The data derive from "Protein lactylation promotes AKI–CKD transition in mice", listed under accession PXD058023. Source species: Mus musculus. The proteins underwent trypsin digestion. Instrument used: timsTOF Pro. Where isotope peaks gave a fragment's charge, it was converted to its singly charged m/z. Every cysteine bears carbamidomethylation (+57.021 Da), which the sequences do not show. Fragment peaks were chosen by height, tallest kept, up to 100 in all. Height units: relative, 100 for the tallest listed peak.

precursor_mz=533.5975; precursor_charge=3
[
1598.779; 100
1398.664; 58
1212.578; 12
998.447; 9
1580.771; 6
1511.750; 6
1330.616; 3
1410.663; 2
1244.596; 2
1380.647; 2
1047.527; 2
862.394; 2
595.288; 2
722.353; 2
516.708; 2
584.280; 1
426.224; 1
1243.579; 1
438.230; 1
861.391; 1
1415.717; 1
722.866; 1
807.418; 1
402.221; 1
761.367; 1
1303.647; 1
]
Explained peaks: 595.288 y4; 861.391 y6 +HE; 998.447 y7 +H; 1212.578 y8 +K(+86.04); 1398.664 y9 +W; 1511.750 y10 +L; 438.230 b6^2; 584.280 b8^2 +EY; 1330.616 b9 +Y; 722.353 b10^2 +L; 1380.647 y9-H2O; 1598.779 precursor
Best match: SLWK(+86.04)HHEYYLH
Certainty: 90%
Lower-ranked matches: -
Modifications: hydroxyisobutyrylation on K4 | Formula: C77H103N19O19 | Monoisotopic mass: 1597.7678 Da | From protein: ATP-binding cassette sub-family D member 3 (Abcd3, P55096) | Residues: 628-638 | Organism: Mus musculus | Precursor neutral mass: 1597.771 Da | Residues whose order the peaks leave open: none